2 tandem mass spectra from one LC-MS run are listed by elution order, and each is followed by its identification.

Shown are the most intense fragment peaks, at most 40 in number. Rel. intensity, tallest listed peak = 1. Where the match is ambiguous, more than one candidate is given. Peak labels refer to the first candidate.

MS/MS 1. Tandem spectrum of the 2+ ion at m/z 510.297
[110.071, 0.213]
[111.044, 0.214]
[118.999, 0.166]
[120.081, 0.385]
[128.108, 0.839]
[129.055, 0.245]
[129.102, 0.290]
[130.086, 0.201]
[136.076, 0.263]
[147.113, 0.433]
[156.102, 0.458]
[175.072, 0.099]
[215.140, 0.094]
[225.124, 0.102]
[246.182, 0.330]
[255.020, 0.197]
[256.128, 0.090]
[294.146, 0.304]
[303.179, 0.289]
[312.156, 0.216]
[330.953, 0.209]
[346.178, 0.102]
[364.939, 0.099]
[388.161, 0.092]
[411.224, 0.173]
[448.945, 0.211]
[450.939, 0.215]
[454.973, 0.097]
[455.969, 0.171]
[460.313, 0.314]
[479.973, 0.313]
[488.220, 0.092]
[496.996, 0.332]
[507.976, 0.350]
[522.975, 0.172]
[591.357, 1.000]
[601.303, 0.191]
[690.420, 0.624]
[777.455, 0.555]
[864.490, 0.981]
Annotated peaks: 147.113: y1+ | 246.182: y2+ | 460.313: y4+ | 591.357: y5+ | 690.420: y6+ | 777.455: y7+ | 864.490: y8+ | 156.102: b1+ | 129.102: y1-H2O+ | 130.086: y1-NH3+ | 225.124: b2-H2O+ | 312.156: b3-H2O+ | 411.224: b4-H2O+ | 128.108: a1+ | 215.140: a2+ | 175.072: SS internal | 346.178: MTI internal
Best candidate: [Acetyl]-LSSVMTIVK (99%)
Backbone bonds with an ion: 7 of 8

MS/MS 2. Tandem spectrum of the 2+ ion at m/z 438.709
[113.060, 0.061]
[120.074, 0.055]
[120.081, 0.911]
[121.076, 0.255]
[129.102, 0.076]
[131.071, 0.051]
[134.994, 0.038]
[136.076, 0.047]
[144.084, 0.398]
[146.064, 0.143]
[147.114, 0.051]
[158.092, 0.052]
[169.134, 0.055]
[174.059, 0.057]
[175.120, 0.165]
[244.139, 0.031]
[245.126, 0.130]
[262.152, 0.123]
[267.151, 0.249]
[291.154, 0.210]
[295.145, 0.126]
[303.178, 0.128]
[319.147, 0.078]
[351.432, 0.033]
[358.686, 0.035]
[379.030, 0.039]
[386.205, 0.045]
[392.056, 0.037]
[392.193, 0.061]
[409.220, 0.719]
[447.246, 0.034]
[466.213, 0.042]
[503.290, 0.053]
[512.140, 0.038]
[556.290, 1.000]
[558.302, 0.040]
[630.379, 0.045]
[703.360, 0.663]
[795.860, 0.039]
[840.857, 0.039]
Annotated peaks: 175.120: y1+ | 262.152: y2+ | 409.220: y3+ | 556.290: y4+ | 703.360: y5+ | 174.059: b1+ | 158.092: y1-NH3+ | 244.139: y2-H2O+ | 245.126: y2-NH3+ | 392.193: y3-NH3+ | 146.064: a1+ | 267.151: FF-CO internal | 295.145: FF internal | 120.081: imm F
Best candidate: [Acetyl]-MFFFSR (99%)
Backbone bonds with an ion: 5 of 5

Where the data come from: The sample is from Homo sapiens. Digested with trypsin. Fragmentation type: HCD.